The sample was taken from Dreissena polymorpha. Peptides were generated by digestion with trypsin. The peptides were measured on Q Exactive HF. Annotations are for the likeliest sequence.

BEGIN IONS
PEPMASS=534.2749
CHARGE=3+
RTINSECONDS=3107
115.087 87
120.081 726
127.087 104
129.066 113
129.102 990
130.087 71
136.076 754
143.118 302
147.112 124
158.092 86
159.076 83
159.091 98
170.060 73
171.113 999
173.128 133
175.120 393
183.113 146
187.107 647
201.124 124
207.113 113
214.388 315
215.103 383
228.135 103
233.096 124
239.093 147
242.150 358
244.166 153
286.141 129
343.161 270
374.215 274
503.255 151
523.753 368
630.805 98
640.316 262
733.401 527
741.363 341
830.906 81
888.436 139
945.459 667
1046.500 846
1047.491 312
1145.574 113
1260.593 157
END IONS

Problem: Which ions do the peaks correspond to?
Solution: y1 +R 175.120 | y3 +QA 374.215 | y4 +E 503.255 | y5 +H 640.316 | y6 +T 741.363 | y7 +F 888.436 | y8 +G 945.459 | y9 +T 1046.500 | y9++ 523.753 | y10 +V 1145.574 | y11 +D 1260.593 | y11++ 630.805 | b2 +IG 171.113 | b3 +A 242.150 | y1-NH3 158.092 | a2 143.118 | internal GA 129.066 | internal TG 159.076 | internal VT-CO 173.128 | internal VT-H2O 183.113 | internal VD-CO 187.107 | internal VT 201.124 | internal VD 215.103 | internal GAV 228.135 | internal AVD 286.141 | internal GAVD 343.161 | immonium F 120.081

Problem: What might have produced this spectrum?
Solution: IGAVDVTGFTHEQAR (very strong, 99%)

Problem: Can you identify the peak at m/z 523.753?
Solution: The ion at m/z 523.753 is y9++, corresponding to the last 9 residues (TGFTHEQAR), charge 2+.

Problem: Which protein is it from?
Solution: PDZ domain-containing protein (DPMN_126001, A0A9D4GZ89), residues 81 to 95 (not unique: other genes encoding it, 1).

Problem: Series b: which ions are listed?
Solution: b2 and b3.